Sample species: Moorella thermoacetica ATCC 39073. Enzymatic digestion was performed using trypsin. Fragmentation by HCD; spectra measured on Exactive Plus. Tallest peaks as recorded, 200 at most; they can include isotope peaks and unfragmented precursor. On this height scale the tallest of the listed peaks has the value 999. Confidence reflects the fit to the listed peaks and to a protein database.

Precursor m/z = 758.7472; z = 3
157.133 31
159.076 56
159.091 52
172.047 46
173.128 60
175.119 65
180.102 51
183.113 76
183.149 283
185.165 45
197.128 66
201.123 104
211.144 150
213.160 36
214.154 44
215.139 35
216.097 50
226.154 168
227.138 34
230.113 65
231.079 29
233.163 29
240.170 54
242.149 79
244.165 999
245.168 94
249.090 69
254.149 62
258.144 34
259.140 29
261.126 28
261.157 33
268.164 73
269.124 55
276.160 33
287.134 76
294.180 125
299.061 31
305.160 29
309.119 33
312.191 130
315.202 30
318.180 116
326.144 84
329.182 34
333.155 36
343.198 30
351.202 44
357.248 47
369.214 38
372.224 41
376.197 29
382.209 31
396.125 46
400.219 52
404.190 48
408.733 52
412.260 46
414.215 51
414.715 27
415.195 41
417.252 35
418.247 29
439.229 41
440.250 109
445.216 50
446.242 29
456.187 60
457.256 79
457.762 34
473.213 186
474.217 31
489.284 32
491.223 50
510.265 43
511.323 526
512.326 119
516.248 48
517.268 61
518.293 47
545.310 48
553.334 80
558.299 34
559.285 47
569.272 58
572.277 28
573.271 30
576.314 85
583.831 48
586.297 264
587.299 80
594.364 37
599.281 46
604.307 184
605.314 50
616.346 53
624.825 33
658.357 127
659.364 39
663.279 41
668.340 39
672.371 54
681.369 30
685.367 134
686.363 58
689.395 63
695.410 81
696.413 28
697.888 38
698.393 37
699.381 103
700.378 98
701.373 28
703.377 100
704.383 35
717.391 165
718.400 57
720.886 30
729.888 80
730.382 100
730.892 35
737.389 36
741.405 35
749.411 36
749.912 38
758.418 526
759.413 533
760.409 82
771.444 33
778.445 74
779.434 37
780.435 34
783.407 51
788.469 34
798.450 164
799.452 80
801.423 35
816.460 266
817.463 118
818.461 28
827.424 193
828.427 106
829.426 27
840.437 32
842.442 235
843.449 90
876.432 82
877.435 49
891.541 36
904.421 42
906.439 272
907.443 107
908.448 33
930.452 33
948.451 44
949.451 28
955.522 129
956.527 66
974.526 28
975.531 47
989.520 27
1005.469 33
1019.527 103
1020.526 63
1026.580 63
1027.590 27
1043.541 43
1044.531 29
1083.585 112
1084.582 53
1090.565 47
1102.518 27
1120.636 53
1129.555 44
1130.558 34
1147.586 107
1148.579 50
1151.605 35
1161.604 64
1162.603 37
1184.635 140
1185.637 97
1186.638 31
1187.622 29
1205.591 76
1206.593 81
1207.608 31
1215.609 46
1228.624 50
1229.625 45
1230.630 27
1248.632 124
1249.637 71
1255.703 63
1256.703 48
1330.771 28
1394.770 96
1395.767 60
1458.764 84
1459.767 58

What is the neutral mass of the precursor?
2273.220 Da, found by subtracting 1.00728 from the m/z and multiplying the difference by 3.

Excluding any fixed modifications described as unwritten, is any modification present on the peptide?
Yes, this peptide has oxidation on M16 and oxidation on M18.

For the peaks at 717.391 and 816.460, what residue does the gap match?
A residue mass of 99.068, that of valine (V), matches the observed gap of 99.069.

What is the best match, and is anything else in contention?
#1 LSAGAGFIVPITGAIM[Oxidation]TM[Oxidation]PGLPK (firm, 99%)

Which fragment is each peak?
244.17 y2, 511.32 y5, 183.15 internal-PI-CO, 906.44 y8, 816.46 b9, 586.30 b7-H2O, 842.44 y8-CH4SO, 604.31 b7, 226.15 y2-H2O, 717.39 b8, 798.45 b9-H2O, 211.14 internal-PI, 1184.64 y12-CH4SO, 312.19 internal-PIT, 955.52 y9-CH4SO, 658.36 y6, 294.18 internal-PIT-H2O, 1248.63 y12, 512.33 y5 13C, 817.46 b9 13C, 318.18 internal-GFI, 1083.59 y11-CH4SO, 440.25 internal-PITGA, 1147.59 y11, 907.44 y8 13C, 201.12 b2, 699.38 b8-H2O, 1019.53 y9, 1185.64 y12-CH4SO 13C, 1394.77 y14-CH4SO, 245.17 y2 13C, 843.45 y8-CH4SO 13C, 576.31 a7, 1458.76 y14, 695.41 y7-CH4SO, 553.33 internal-PITGAI, 729.89 y14++, 799.45 b9-H2O 13C, 587.30 b7-H2O 13C, 242.15 internal-GAI, 183.11 b2-H2O, 287.13 internal-SAGA, 268.16 internal-PGL, 1249.64 y12 13C, 249.09 internal-M[Oxidation]T, 197.13 internal-VP, 956.53 y9-CH4SO 13C, 230.11 internal-TGA, 1020.53 y9 13C, 1255.70 b14, 689.40 a8, 254.15 b3-H2O, 173.13 a2, 1395.77 y14-CH4SO 13C, 1459.77 y14 13C, 718.40 b8 13C, 159.08 internal-SA, 1084.58 y11-CH4SO 13C, 400.22 b5, 605.31 b7 13C, 216.10 internal-SAG, 1256.70 b14 13C, 1090.57 y10, 357.25 y3, 396.13 internal-M[Oxidation]TM[Oxidation], 185.17 internal-IV-CO, 510.27 y9++, 439.23 b6-H2O, 372.22 a5, 659.36 y6 13C, 697.89 y14-CH4SO++, 369.21 internal-PITG, 594.36 y6-CH4SO, 698.39 y14-CH4SO++ 13C, 333.16 internal-GAGF, 213.16 internal-IV, 417.25 internal-GFIV, 215.14 internal-IT, 329.18 b4, 788.47 a9, 227.14 y2-NH3, 624.83 y12++, 261.16 internal-FI, 908.45 y8 13C2, 382.21 b5-H2O, 1186.64 y12-CH4SO 13C2, 343.20 internal-ITGA, 720.89 y14-H2O++, 233.16 internal-FI-CO, 231.08 internal-M[Oxidation]T-H2O, 818.46 b9 13C2, 261.13 internal-IM[Oxidation], 696.41 y7-CH4SO 13C
Further peaks fit a co-eluting peptide: SRFEWGLITDIQPPDLETR (3+, m/z 758.39): 175.12 y1, 518.29 y4, 827.42 y7, 876.43 b7, 989.52 b8, 1205.59 b10